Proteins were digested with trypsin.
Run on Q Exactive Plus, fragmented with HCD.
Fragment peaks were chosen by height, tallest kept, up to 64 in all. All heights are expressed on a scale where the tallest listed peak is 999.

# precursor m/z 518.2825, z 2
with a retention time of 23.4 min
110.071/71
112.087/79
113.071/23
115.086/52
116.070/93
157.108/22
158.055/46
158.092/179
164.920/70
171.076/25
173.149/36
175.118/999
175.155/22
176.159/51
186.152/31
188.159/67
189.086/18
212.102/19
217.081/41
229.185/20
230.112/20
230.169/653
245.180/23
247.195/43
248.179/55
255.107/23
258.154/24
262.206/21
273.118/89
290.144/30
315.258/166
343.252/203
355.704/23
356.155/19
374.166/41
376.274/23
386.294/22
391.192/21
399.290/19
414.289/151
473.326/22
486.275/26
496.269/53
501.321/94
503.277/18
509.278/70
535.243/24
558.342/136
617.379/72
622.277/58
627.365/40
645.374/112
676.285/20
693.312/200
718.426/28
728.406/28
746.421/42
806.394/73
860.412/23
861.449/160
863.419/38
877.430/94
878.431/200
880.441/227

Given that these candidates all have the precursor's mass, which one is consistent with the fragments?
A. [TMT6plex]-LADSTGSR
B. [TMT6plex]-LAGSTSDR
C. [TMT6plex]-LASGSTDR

Best fit: C

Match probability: 99%
Identified fragments: 175.118: y1, 290.144: y2, 391.192: y3, 535.243: y5, 622.277: y6, 693.312: y7, 343.252: b1, 414.289: b2, 501.321: b3, 558.342: b4, 645.374: b5, 746.421: b6, 861.449: b7, 157.108: y1-H2O, 158.092: y1-NH3, 273.118: y2-NH3, 374.166: y3-NH3, 676.285: y7-NH3, 627.365: b5-H2O, 728.406: b6-H2O, 315.258: a1, 386.294: a2, 473.326: a3, 617.379: a5, 718.426: a6, 509.278: precursor-H2O^2+, 171.076: internal ST-H2O, 189.086: internal ST, 217.081: internal TD, 112.087: R-NH3 immonium, 230.169: tag ion